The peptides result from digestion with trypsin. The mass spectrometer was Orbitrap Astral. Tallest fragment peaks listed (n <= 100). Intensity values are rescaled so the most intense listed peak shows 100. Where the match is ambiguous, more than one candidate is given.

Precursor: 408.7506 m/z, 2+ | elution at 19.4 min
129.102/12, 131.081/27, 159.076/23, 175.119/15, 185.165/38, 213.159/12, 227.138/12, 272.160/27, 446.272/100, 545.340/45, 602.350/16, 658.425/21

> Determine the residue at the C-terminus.
Arginine, symbol R.

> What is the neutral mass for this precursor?
815.487 Da, calculated as (m/z − 1.00728) × 2.

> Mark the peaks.
| m/z | ion |
|---|---|
| 131.08 | a2 |
| 159.08 | b2 |
| 175.12 | y1 |
| 185.17 | internal LV-CO |
| 213.16 | internal LV |
| 272.16 | b3 |
| 446.27 | y4 |
| 545.34 | y5 |
| 658.43 | y6 |

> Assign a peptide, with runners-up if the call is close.
1. SALVGLTR	0.90